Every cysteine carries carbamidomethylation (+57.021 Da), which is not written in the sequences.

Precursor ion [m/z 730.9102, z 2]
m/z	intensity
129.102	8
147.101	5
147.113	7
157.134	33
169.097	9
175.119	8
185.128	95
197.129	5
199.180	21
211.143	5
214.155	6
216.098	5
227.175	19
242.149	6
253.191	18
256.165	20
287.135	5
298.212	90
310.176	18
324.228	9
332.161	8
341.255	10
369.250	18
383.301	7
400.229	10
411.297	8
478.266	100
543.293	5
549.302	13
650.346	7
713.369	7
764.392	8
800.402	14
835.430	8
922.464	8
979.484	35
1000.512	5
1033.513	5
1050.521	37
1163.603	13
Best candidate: ALLLAGSANTAPAYK 99%
Mods: none | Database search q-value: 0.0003 | Measured neutral mass: 1459.806 Da
Fragment annotation: y4 (478.27); b2 (185.13); b3 (298.21); y11 (1050.52); y10 (979.48); a2 (157.13); internal LL-CO (199.18); internal LL (227.18); y2 (310.18); y5 (549.30); y12 (1163.60); internal AP (169.10); y7 (764.39); internal PAY (332.16); b4 (411.30); y8 (835.43); y1-H2O (129.10); y9 (922.46); a4 (383.30); y1 (147.11); y6 (650.35); internal LAG (242.15); internal NT (216.10); internal ANT (287.14)

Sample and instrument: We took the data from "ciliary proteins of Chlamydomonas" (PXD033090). Sample origin: Chlamydomonas reinhardtii. Sample conditions: strain: 21gr (CC-1690, mt+); genotype: wild type; material: cilia. The enzyme used for digestion was trypsin. The peptide ions were fragmented by HCD; the mass spectrometer was Q Exactive HF.